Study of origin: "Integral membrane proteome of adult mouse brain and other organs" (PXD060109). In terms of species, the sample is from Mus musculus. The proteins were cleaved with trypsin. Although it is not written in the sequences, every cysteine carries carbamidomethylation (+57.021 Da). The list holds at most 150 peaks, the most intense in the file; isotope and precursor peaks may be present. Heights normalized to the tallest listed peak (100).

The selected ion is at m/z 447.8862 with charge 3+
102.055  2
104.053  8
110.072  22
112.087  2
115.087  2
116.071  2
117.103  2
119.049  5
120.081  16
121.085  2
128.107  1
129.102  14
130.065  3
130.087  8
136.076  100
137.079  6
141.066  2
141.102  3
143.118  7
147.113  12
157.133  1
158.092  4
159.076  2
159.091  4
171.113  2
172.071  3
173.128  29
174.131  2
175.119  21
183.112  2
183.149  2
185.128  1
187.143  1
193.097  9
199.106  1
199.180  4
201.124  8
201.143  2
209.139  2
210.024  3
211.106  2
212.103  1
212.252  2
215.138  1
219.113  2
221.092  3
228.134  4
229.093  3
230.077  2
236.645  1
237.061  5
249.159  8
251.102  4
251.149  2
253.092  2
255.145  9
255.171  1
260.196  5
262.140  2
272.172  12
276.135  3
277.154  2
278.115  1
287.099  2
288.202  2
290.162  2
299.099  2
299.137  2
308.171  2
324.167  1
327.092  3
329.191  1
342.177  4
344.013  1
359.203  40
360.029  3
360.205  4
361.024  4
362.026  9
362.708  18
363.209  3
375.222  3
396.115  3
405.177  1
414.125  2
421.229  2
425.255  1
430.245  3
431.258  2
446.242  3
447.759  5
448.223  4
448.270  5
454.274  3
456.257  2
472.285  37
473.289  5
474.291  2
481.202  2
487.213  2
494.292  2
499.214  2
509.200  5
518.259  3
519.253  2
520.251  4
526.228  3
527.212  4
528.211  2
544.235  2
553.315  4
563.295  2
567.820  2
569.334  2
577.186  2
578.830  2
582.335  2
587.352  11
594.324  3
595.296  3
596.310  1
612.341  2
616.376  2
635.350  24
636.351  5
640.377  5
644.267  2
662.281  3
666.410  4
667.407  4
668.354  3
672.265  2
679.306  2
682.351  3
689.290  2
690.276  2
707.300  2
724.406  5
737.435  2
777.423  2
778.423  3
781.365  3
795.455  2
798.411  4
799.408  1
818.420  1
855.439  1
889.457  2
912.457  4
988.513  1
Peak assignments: 175.119 y1, 272.172 y2, 359.203 y3, 472.285 y4, 236.645 y4++, 635.350 y5, 798.411 y6, 855.439 y7, 912.457 y8, 201.124 b2, 487.213 b5, 544.235 b6, 707.300 b7, 158.092 y1-NH3, 255.145 y2-NH3, 342.177 y3-NH3, 454.274 y4-H2O, 228.134 y4-NH3++, 183.112 b2-H2O, 526.228 b6-H2O, 527.212 b6-NH3, 689.290 b7-H2O, 690.276 b7-NH3, 173.128 a2, 679.306 a7, 172.071 int(NG), 193.097 int(GY-CO), 221.092 int(GY), 229.093 int(NGG), 230.077 int(DN), 249.159 int(YI-CO), 277.154 int(YI), 278.115 int(GGY), 287.099 int(DNG), 112.087 imm R-NH3, 136.076 imm Y, 137.079 imm Y M+1, 174.131 a2 M+1, 360.205 y3 M+1, 473.289 y4 M+1, 474.291 y4 M+2, 528.211 b6-NH3 M+1, 636.351 y5 M+1, 799.408 y6 M+1
Proposed peptide: SLDNGGYYISPR [99%]
Elemental formula: C59H88N16O20
Monoisotopic mass: 1340.6361 Da
Intensity explained: 51%
Backbone bonds with an ion: 9 of 11
Neutral mass: 1340.637 Da
Likely also present: MGYTPLHVASHYGNIK (4+, m/z 447.73): 147.113 y1, 260.196 y2, 431.258 y4, 594.324 y5, 818.420 y7, 889.457 y8